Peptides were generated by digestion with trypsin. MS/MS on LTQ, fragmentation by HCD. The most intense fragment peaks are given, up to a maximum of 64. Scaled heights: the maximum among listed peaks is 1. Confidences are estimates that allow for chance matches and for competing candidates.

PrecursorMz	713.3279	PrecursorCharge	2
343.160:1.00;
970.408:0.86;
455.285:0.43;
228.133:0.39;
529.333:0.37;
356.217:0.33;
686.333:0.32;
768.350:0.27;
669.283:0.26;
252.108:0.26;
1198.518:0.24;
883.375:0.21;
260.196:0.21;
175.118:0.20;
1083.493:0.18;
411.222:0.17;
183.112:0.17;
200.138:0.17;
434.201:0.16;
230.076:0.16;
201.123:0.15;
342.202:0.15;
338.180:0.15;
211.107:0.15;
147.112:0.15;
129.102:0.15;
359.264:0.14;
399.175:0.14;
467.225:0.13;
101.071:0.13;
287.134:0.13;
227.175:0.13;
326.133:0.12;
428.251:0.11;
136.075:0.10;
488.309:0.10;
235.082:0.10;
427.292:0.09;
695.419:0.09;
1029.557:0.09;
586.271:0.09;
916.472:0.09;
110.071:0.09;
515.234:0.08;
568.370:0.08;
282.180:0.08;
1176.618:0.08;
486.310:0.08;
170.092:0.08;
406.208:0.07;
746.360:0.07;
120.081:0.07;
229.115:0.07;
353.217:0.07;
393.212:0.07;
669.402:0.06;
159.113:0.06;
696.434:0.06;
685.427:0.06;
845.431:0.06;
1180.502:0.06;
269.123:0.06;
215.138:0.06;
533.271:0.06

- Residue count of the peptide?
  Number of residues: 12.

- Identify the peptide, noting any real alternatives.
  LNDISDVSDEYR
Confidence in the match: very strong

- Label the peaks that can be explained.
  343.160 = b_3, 970.408 = y_8, 228.133 = b_2, 768.350 = y_6, 669.283 = y_5, 1198.518 = y_10, 883.375 = y_7, 175.118 = y_1, 1083.493 = y_9, 183.112 = internal IS-18, 200.138 = a_2, 230.076 = internal ND, 201.123 = internal IS, 338.180 = y_2, 211.107 = b_2-17, 467.225 = y_3, 326.133 = b_3-17, 136.075 = imm(Y), 1180.502 = y_10-18

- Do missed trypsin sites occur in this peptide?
  No site was missed.